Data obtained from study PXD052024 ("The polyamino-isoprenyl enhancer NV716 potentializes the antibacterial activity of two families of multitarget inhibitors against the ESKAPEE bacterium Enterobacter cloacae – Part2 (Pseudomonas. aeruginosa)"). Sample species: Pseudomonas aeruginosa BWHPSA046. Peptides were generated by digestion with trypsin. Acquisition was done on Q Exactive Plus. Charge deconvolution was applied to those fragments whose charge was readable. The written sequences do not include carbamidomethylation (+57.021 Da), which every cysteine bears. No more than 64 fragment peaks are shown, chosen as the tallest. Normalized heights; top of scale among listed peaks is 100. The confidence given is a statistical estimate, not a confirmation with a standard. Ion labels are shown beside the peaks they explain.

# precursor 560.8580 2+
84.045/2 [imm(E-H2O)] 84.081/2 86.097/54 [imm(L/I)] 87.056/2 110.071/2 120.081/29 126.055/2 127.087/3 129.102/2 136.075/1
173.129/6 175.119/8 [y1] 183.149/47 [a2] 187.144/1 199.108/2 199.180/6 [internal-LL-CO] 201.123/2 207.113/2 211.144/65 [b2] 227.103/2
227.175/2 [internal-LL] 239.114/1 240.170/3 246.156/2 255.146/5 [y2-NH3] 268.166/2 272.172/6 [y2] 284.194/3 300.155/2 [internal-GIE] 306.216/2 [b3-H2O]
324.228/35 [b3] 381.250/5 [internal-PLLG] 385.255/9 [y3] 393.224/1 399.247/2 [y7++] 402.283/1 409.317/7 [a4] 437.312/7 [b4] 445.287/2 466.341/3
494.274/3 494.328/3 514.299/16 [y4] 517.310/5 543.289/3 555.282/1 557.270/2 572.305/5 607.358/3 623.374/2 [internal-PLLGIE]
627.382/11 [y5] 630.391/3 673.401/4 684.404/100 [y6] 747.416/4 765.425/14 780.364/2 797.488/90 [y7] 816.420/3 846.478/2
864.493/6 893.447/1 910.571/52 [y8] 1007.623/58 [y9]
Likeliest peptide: LPLLGIELPR
Chance of being right: 0.99
Modified residues: none | Mass error: -0.1 ppm | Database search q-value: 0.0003 | Measured neutral mass: 1119.701 Da | Stretches of unproven order: none